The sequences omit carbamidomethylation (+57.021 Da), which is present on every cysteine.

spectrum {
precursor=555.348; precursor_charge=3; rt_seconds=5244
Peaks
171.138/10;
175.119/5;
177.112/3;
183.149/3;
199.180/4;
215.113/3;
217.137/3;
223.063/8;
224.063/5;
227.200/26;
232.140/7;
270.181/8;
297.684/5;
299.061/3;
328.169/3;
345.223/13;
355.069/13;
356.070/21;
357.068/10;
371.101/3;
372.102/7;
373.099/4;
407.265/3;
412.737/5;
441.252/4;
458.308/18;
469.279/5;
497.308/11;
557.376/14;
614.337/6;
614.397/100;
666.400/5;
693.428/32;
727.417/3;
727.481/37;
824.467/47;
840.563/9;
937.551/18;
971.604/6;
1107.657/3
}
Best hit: SAKPIPVMILGVLIGR
Confidence: near certain
Modifications: none
Chemical formula: C77H138N20O18S
Monoisotopic mass: 1663.0219 Da
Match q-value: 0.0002
Protein: Solute carrier family 35 member B1 homolog (meigo, Q9VDD7)
Protein's organism: Drosophila melanogaster
Precursor neutral mass: 1663.022 Da
Fragment assignments:
y(1)	175.119
y(2)	232.140
y(3)	345.223
y(4)	458.308
y(5)	557.376
y(6)	614.397
y(7)	727.481
y(8)	840.563
y(9)	971.604
b(5)	497.308
b(6)^2	297.684
b(7)	693.428
b(8)	824.467
b(8)^2	412.737
b(9)	937.551
b(9)^2	469.279
b(11)	1107.657
y(2)-17	215.113
internal LGV	270.181
internal PVM	328.169
internal PIPV	407.265
internal IPVM	441.252

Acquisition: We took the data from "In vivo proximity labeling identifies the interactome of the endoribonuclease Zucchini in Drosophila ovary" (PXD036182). Sample origin: Drosophila melanogaster. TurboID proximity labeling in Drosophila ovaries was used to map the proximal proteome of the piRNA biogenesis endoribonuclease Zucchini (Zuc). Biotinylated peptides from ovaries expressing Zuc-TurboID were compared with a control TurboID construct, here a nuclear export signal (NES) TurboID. Experimental condition: material: ovary; extract: streptavidin-enriched biotinylated peptides. For digestion, trypsin was used. How were the spectra acquired? On Orbitrap Eclipse, using HCD.